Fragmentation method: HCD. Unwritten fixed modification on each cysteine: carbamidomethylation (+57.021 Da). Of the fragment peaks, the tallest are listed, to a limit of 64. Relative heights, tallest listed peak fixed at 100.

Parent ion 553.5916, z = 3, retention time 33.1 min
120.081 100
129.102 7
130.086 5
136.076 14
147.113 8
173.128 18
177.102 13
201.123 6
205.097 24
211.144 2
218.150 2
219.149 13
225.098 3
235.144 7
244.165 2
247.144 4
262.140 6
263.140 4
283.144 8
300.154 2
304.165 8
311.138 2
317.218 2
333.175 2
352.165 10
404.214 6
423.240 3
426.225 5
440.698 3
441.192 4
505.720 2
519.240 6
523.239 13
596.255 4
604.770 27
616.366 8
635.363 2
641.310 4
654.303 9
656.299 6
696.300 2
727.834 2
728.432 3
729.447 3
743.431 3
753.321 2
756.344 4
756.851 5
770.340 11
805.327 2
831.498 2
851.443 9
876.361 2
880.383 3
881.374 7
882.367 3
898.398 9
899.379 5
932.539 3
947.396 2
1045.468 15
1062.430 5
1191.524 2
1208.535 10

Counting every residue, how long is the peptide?
14 residues in total.

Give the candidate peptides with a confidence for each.
FGFVYFQNHDAADK [firm]

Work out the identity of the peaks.
120.081  Imm-F
129.102  y1-H2O+
130.086  y1-NH3+
136.076  Imm-Y
147.113  y1+
177.102  a2+
205.097  b2+
219.149  internal-FV-CO
235.144  internal-VY-CO
247.144  internal-FV
262.140  y2+
263.140  internal-VY
283.144  internal-YF-CO
304.165  internal-GFV
311.138  internal-YF
333.175  y3+
352.165  b3+
404.214  y4+
440.698  y8-H2O++
441.192  y8-NH3++
519.240  y5+
523.239  y9++
596.255  y10-NH3++
604.770  y10++
654.303  y11++
656.299  y6+
727.834  y12++
753.321  y7-NH3+
756.344  y13++
756.851  y13++ 13C
770.340  y7+
880.383  y8-H2O+
881.374  y8-NH3+
898.398  y8+
1045.468  y9+
1208.535  y10+

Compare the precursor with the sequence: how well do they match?
Calculated m/z 553.5914 implies an error of +0.3 ppm.

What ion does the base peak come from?
The ion Imm-F gives the peak at m/z 120.081; it corresponds to the immonium ion of phenylalanine.

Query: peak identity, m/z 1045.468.
The signal at m/z 1045.468 corresponds to y9+, namely the last 9 residues (FQNHDAADK), charge 1+.

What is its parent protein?
Heterogeneous nuclear ribonucleoprotein A0 (HNRNPA0, Q13151), residues 141 to 154.